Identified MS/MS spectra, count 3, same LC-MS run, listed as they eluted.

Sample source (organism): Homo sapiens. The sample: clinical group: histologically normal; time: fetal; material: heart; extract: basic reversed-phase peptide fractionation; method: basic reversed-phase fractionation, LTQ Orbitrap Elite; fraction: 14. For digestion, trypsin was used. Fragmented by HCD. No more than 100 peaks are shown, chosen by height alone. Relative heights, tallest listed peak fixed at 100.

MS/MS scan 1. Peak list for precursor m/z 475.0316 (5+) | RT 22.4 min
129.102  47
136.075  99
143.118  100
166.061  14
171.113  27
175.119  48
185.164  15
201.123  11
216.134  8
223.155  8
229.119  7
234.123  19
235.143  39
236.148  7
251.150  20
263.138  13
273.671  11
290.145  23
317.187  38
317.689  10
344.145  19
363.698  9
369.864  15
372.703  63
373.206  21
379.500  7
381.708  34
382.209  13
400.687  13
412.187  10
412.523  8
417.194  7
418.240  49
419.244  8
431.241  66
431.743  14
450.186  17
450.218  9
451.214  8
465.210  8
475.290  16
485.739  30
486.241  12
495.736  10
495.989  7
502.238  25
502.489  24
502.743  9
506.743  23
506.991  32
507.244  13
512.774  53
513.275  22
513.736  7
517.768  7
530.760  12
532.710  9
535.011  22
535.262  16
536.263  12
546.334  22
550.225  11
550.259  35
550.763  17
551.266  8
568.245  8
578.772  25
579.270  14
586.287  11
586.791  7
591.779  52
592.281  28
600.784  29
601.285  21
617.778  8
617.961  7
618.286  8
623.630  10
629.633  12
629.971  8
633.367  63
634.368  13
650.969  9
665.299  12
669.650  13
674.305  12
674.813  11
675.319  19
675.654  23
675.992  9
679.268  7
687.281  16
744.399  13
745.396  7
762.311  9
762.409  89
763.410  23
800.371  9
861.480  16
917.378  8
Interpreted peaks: a2 = 143.118, immonium Y = 136.075, y6 = 762.409, y7^2 = 431.241, y6-18^2 = 372.703, y5 = 633.367, y8^2 = 512.774, b10-18^2 = 591.779, y3 = 418.240, y1 = 175.119, internal YV-28 = 235.143, y5^2 = 317.187, b9^2 = 550.259, y6^2 = 381.708, b8^2 = 485.739, b10^2 = 600.784, b10-18^2+i = 592.281, b2 = 171.113, y6+i = 763.410, y2 = 290.145, y8^2+i = 513.275, y4 = 546.334, b10^2+i = 601.285, y6-18^2+i = 373.206, internal IH = 251.150, b9^2+i = 550.763, y7 = 861.480, y7^2+i = 431.743, internal YV = 263.138, y6-18 = 744.399, y6^2+i = 382.209, y5+i = 634.368, b8^2+i = 486.241, b11^2 = 674.305, b11-18^2 = 665.299, y4^2 = 273.671, b11^2+i = 674.813, internal YRDD = 550.225, internal VE-28 = 201.123, y9^2 = 586.287, y5^2+i = 317.689, y15^3 = 650.969, y3+i = 419.244, internal SK = 216.134, b9^2+2i = 551.266, internal IH-28 = 223.155, internal VE = 229.119, y6-18+i = 745.396, internal YV-28+i = 236.148, y9^2+i = 586.791
Candidate: AVIHYRDDETM[+15.9949]YVESKKDR - secure

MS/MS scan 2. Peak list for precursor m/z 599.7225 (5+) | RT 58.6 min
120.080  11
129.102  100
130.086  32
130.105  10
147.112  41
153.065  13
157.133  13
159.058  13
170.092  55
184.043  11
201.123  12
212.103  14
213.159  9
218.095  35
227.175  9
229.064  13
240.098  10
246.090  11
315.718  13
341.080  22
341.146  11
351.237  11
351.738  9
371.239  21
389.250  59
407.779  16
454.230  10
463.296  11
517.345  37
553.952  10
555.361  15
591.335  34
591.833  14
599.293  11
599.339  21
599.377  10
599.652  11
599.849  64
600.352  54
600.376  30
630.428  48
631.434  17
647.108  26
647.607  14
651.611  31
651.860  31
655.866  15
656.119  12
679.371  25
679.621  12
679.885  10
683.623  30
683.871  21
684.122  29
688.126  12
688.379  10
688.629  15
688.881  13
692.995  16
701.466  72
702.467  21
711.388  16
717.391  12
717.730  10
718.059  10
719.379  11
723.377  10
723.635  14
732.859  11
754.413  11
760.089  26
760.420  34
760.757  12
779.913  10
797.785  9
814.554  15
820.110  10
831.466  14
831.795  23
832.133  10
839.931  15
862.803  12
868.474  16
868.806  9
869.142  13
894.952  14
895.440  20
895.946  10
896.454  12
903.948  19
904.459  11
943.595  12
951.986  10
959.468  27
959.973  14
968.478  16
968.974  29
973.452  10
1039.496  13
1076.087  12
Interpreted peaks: y1-18 = 129.102, y7 = 701.466, y4 = 389.250, y6 = 630.428, y1 = 147.112, y5 = 517.345, a2 = 218.095, y20^3+i = 760.420, y1-17 = 130.086, y20^3 = 760.089, y22^3+i = 831.795, y7+i = 702.467, y4-18 = 371.239, y6+i = 631.434, y8^2 = 407.779, y8 = 814.554, y22^3 = 831.466, y6^2 = 315.718, b2-17 = 229.064, y20^3+2i = 760.757, y19^3 = 717.391, y9 = 943.595, b2 = 246.090, y7^2 = 351.237, y22^3+2i = 832.133, y19^3+2i = 718.059, y1-18+i = 130.105, y19^3+i = 717.730, y7^2+i = 351.738, y21^3 = 797.785
Candidate: NMEQTIKDLQHRLDEAEQ[+0.9840]IALKGGKK - probable; else NMEQTIKDLQHRLDEAEQIALKGGKK at M+1 - outside chance

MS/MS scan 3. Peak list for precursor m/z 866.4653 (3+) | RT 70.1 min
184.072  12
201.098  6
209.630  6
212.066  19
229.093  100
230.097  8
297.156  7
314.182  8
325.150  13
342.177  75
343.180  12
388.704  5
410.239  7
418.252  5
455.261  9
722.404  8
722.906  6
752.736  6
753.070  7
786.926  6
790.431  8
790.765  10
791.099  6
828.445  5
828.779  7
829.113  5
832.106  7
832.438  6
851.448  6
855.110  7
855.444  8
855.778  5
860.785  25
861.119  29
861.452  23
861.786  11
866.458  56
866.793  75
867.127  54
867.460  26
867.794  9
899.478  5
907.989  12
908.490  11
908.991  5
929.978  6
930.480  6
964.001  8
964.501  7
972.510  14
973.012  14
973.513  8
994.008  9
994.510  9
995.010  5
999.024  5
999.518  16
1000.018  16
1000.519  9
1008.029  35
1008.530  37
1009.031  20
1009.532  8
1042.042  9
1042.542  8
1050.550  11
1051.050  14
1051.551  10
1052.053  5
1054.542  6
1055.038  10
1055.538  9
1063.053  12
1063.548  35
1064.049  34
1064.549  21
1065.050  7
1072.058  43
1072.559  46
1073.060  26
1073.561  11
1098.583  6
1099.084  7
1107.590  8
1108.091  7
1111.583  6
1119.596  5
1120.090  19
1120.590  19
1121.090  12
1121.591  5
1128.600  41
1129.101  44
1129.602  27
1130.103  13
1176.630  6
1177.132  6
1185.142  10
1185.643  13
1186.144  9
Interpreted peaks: b2 = 229.093, b3 = 342.177, parent^3+i = 866.793, parent^3 = 866.458, parent^3+2i = 867.127, y18^2+i = 1072.559, y19^2+i = 1129.101, y18^2 = 1072.058, y19^2 = 1128.600, y17^2+i = 1008.530, y17^2 = 1008.029, y18-17^2 = 1063.548, y18-17^2+i = 1064.049, parent-17^3+i = 861.119, y19^2+2i = 1129.602, parent^3+3i = 867.460, y18^2+2i = 1073.060, parent-17^3 = 860.785, parent-17^3+2i = 861.452, y18-17^2+2i = 1064.549, y17^2+2i = 1009.031, y19-17^2 = 1120.090, y19-17^2+i = 1120.590, b2-17 = 212.066, y17-17^2 = 999.518, y17-17^2+i = 1000.018, y16^2 = 972.510, y16^2+i = 973.012, b3-17 = 325.150, y19^2+3i = 1130.103, y20^2+i = 1185.643, y18-18^2 = 1063.053, y19-17^2+2i = 1121.090, b3+i = 343.180, y15^2 = 907.989, y15^2+i = 908.490, y18^2+3i = 1073.561, parent-17^3+3i = 861.786, y20^3+i = 790.765, y20^2 = 1185.142, b4 = 455.261, y17-17^2+2i = 1000.519, y20^2+2i = 1186.144, y17^2+3i = 1009.532, b2+i = 230.097, y16^2+2i = 973.513, y12^2 = 722.404, y16-17^2 = 964.001, a3 = 314.182, y20^3 = 790.431, y21^3+i = 828.779, y19^3+i = 753.070, y16-17^2+i = 964.501, y18-17^2+3i = 1065.050, y13^2 = 786.926, y20-17^2 = 1176.630, y12^2+i = 722.906, y20^3+2i = 791.099, y20-17^2+i = 1177.132, y19^3 = 752.736, y14^2 = 851.448, a2 = 201.098, y3^2 = 209.630, y17-18^2 = 999.024, y21^3+2i = 829.113, y19-18^2 = 1119.596, y19-17^2+3i = 1121.591, y6^2 = 388.704, y3 = 418.252, y15-17^2 = 899.478, y21^3 = 828.445, y15^2+2i = 908.991
Candidate: NNLLQAELEELRAVVEQTERSR - secure